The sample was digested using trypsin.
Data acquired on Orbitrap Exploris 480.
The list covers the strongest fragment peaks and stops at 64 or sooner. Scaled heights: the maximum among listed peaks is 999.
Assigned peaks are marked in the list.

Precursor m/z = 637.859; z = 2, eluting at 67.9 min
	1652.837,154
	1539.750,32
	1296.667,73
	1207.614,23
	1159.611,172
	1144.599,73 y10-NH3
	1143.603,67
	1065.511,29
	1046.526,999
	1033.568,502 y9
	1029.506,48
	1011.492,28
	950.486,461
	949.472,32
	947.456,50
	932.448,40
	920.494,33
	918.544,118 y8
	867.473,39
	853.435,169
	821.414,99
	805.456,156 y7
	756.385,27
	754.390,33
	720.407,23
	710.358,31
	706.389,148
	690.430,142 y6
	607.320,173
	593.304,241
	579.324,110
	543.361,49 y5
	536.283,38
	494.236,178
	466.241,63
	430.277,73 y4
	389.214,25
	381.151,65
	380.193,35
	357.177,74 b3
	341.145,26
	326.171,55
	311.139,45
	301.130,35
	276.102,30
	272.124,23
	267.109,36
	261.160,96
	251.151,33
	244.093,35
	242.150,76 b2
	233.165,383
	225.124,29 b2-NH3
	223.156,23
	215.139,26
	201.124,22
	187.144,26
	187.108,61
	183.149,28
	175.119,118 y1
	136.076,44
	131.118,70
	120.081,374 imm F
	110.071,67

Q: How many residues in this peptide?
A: 11 residues long.

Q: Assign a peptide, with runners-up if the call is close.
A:
- LQDLDFIGVVR (firm, 99%)
Further peaks fit a co-eluting peptide: FILNEHLPQDLGFVDR, 3+, precursor 638.34. Ions: b2 261.160, y3 389.214, y4 536.283, y5 593.304, y6 706.389, b6 754.390, y7 821.414, b7 867.473, y8 949.472, y9 1046.526, y10 1159.611, b10 1207.614, y11 1296.667, y13 1539.750, y14 1652.837